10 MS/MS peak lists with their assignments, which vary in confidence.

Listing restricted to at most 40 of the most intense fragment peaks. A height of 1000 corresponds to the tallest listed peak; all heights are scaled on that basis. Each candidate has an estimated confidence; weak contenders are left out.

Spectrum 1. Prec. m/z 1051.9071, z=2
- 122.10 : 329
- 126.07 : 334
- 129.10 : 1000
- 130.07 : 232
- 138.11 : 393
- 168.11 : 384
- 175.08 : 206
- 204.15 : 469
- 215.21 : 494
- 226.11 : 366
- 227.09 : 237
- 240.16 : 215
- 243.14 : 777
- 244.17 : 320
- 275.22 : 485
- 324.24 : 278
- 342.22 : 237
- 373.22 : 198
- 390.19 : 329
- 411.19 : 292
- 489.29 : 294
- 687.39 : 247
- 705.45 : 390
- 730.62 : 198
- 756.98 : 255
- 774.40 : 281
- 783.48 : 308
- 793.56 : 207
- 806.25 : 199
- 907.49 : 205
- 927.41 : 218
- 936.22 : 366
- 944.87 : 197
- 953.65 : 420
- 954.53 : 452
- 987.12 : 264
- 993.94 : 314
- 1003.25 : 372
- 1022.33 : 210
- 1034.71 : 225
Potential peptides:
#1 ELVS[+79.9663]SSSSGS[+79.9663]DSDSEVDKK - 0.15
#2 ELVSS[+79.9663]SSSGS[+79.9663]DSDSEVDKK - 0.10
#3 ELVSSS[+79.9663]SSGS[+79.9663]DSDSEVDKK - 0.05
#4 ELVS[+79.9663]S[+79.9663]SSSGSDSDSEVDKK - 0.05
#5 none of these - 0.65
The peaks do not settle the modification site.
Interpreted peaks (top candidate): y2 (275.22) | y3 (390.19) | y4 (489.29) | y6 (705.45) | y8 (907.49) | y9 (1022.33) | b2 (243.14) | b3 (342.22) | y1-H2O (129.10) | y3-NH3 (373.22) | y6-H2O (687.39) | b3-H2O (324.24) | b4-H3PO4 (411.19) | a2 (215.21) | precursor-H3PO4²⁺ (1003.25)

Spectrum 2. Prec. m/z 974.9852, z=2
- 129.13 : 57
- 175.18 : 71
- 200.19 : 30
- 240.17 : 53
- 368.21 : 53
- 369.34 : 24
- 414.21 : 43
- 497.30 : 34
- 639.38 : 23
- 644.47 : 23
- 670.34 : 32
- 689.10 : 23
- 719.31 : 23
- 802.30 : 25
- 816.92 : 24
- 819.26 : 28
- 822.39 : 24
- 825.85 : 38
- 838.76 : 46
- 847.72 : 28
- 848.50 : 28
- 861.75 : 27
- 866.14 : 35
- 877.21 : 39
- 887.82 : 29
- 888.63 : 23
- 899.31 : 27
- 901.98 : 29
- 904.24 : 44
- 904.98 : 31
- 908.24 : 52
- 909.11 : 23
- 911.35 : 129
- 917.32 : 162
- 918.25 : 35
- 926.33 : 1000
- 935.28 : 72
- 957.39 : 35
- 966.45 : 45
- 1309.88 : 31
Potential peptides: not identified

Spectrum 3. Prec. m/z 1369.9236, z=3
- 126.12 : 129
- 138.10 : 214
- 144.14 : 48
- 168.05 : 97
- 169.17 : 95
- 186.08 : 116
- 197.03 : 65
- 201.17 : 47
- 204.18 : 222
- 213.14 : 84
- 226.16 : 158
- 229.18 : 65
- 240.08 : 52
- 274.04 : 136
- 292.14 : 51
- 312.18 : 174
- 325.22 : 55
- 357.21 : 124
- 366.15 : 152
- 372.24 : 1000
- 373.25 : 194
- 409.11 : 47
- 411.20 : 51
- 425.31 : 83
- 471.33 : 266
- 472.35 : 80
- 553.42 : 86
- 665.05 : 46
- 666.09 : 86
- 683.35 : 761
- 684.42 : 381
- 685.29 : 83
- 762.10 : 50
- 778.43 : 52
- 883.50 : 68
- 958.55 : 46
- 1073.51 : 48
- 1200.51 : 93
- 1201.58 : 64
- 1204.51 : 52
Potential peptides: unassigned

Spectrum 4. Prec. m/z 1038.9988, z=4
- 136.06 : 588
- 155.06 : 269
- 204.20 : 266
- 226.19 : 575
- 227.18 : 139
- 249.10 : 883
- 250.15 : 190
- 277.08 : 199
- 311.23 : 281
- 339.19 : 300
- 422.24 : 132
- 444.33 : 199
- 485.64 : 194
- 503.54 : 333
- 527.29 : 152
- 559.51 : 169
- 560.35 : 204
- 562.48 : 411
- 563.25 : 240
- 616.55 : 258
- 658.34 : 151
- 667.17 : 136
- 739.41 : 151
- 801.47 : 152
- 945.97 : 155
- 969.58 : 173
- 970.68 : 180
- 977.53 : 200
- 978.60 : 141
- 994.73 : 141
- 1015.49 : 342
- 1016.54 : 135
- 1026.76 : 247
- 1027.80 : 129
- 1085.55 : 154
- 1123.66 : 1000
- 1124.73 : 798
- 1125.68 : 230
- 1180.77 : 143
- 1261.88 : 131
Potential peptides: no peptide assigned

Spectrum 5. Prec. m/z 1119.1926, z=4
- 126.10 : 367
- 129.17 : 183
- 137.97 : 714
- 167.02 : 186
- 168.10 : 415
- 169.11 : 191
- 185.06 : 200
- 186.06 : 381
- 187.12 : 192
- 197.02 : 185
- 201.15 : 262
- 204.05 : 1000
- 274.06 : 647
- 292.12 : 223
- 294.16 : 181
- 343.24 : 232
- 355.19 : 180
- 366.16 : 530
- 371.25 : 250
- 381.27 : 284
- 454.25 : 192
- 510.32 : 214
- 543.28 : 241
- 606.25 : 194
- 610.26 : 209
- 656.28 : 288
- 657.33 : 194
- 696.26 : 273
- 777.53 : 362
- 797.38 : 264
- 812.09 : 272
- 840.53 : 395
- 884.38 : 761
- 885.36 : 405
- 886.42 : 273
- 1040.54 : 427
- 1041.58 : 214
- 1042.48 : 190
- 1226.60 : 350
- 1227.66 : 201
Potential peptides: unidentified

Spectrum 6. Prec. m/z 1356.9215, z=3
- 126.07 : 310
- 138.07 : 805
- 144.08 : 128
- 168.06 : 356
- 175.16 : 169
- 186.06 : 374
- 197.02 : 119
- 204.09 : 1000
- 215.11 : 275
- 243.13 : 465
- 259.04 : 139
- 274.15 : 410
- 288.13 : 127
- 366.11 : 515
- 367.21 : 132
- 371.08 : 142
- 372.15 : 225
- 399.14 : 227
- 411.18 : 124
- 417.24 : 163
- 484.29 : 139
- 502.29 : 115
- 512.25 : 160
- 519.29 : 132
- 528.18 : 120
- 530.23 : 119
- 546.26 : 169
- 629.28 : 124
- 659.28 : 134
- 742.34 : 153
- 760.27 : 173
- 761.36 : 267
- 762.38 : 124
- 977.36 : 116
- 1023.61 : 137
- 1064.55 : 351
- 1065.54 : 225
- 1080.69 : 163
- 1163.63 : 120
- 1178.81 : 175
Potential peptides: no reliable match

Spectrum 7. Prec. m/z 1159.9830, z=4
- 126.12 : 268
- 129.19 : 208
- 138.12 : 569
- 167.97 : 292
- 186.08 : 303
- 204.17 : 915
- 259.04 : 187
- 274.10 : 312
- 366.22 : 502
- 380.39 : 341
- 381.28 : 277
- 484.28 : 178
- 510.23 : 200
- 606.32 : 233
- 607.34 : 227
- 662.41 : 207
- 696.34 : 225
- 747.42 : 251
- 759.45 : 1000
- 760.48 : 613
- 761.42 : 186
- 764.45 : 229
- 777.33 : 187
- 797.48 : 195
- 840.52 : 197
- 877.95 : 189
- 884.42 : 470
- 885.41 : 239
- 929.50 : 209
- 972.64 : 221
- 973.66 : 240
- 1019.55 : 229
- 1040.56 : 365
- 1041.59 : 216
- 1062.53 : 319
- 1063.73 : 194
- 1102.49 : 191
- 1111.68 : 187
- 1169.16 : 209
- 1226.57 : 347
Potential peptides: none found

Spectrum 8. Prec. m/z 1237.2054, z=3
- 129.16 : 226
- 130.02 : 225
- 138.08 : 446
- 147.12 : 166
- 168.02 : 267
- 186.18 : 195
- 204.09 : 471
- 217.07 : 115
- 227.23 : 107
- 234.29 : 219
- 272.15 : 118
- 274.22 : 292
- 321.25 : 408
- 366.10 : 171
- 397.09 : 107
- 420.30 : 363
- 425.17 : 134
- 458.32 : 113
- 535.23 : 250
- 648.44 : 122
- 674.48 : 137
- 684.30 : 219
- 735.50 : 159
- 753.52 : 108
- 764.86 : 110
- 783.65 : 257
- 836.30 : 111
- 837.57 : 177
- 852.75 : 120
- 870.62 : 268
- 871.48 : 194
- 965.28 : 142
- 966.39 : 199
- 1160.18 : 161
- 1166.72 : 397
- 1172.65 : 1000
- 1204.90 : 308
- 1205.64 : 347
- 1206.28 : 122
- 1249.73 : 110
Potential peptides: none found

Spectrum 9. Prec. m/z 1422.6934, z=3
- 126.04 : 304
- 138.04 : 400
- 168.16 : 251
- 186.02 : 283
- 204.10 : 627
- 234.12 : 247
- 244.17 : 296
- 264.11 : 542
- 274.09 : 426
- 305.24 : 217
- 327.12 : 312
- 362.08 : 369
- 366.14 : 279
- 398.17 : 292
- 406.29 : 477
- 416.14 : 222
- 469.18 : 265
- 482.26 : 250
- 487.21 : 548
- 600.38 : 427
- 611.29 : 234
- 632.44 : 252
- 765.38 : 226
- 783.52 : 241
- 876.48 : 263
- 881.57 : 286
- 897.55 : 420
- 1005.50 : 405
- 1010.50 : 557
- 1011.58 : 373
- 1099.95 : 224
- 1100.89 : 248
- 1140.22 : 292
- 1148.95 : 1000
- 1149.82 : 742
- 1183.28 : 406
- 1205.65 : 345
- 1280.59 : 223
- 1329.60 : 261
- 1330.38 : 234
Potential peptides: unidentified

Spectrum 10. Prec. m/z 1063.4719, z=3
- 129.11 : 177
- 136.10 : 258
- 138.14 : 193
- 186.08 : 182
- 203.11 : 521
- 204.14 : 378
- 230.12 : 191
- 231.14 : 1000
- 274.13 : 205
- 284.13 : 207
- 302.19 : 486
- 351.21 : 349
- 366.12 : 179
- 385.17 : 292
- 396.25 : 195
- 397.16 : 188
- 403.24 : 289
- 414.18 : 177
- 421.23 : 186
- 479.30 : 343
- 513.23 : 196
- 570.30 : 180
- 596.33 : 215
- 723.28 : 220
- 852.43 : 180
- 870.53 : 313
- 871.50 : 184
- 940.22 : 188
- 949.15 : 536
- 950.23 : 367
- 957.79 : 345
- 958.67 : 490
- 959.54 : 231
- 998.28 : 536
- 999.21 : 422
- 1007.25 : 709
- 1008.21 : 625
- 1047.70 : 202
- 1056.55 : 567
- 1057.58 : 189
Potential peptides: unassigned

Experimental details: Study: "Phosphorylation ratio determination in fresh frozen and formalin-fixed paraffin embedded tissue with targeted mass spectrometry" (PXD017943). In terms of species, the sample is from Homo sapiens. Spectra from Orbitrap Fusion Lumos. Expect fragment mass errors of up to 0.5 m/z.